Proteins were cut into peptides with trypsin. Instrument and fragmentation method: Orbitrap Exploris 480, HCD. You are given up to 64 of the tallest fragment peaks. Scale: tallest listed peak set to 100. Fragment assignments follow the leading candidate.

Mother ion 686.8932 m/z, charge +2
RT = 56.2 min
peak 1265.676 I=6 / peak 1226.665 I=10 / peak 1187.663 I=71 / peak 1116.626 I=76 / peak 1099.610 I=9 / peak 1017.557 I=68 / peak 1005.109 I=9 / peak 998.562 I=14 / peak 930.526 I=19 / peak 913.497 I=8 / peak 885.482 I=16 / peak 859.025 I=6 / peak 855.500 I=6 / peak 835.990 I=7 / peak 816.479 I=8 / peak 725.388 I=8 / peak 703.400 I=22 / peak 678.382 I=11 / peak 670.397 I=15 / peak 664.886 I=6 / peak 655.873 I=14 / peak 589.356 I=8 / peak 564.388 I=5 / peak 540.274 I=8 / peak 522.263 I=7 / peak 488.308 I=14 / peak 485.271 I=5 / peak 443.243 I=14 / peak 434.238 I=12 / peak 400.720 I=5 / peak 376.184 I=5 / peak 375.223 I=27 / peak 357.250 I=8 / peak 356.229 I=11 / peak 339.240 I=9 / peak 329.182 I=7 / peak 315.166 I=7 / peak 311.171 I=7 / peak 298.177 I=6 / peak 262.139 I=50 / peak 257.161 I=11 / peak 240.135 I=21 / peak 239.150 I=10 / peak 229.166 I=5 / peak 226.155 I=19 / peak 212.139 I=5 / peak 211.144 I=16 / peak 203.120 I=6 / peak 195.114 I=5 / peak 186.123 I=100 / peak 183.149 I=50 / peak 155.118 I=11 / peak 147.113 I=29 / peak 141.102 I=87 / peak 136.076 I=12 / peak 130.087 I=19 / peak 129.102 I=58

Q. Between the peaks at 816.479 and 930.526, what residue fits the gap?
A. The distance between the peaks is 114.047, which fits the residue mass of asparagine (N), 114.043.

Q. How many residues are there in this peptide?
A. Residues: 12.

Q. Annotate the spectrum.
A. y1 147.11; y2 262.14; y3 375.22; y4 488.31; y5 589.36; y6 703.40; y7 816.48; y8 930.53; y9 1017.56; y10 1116.63; y11 1187.66; b1 186.12; b2 257.16; b3 356.23; b8 885.48; b8 2+ 443.24; b9 998.56; b11 1226.67; y1-H2O 129.10; y1-NH3 130.09; y8-NH3 913.50; b2-H2O 239.15; b2-NH3 240.14; b5-NH3 540.27; b8-H2O 2+ 434.24; a2 229.17; prec-NH3 2+ 678.38; int INT-H2O 311.17; int SNI 315.17; int INT 329.18

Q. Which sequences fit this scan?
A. [Carbamidomethyl]-KAVSNINTLLDK
Estimated confidence: 85%

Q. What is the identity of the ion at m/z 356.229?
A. The ion at m/z 356.229 is b3, corresponding to the first 3 residues (KAV), charge 1+.

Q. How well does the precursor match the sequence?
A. Error in ppm: -0.2 (calculated m/z 686.8934).